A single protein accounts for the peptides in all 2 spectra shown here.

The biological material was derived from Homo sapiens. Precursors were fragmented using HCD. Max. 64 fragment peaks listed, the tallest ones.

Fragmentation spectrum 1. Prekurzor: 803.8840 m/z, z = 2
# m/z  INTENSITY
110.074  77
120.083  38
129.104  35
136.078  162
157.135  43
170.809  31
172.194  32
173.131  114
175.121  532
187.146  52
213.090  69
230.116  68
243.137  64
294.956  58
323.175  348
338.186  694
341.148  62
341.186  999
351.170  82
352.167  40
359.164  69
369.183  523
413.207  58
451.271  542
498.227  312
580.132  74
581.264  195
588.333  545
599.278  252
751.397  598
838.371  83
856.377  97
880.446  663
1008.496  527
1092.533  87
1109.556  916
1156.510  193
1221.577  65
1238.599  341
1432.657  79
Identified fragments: 110.074: imm H, 136.078: imm Y, 175.121: y1, 230.116: internal-TQ, 243.137: internal-LE, 338.186: y2, 341.148: internal-ETQ-H2O, 341.186: a4, 351.170: b4-H2O, 359.164: internal-ETQ, 369.183: b4, 451.271: y3, 498.227: b5, 581.264: b6-H2O, 588.333: y4, 599.278: b6, 751.397: y5, 838.371: b8-H2O, 856.377: b8, 880.446: y6, 1008.496: y7, 1092.533: y8-NH3, 1109.556: y8, 1156.510: b10, 1221.577: y9-NH3, 1238.599: y9, 1432.657: b12
Call: (-17.03)-QGSLETQEYHLYR
How sure: high, 99%
Lower-ranked matches: none in contention

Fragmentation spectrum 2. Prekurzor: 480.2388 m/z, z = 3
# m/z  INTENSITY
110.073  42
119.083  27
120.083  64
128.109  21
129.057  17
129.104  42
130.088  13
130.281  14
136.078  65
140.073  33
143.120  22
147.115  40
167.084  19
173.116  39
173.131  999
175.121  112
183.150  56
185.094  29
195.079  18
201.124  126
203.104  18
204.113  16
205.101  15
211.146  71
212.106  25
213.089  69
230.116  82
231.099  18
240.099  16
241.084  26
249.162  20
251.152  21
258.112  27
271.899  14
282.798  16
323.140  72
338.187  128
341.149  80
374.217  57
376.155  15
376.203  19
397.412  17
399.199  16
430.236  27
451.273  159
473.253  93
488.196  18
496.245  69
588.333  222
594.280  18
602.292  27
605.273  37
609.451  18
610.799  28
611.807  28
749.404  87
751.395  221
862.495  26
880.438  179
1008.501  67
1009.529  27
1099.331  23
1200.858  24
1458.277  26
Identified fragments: 110.073: imm H, 136.078: imm Y, 173.131: a2, 175.121: y1, 201.124: b2, 203.104: internal-ET-CO, 212.106: internal-TQ-H2O, 213.089: internal-ET-H2O, 230.116: internal-TQ, 231.099: internal-ET, 240.099: internal-QE-H2O, 251.152: internal-HL, 258.112: internal-QE, 338.187: y2, 376.203: y5^2+, 451.273: y3, 496.245: y7-NH3^2+, 588.333: y4, 610.799: y9-H2O^2+, 751.395: y5, 880.438: y6, 1008.501: y7
Call: SLETQEYHLYR
How sure: high, 99%
Lower-ranked matches: none in contention

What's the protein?
Leukocyte immunoglobulin-like receptor subfamily A member 3 (LILRA3, Q8N6C8).

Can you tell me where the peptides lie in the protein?
QGSLETQEYHLYR (50-62), SLETQEYHLYR (52-62).

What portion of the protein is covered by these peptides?
That is 13 of 439 residues, so 3%.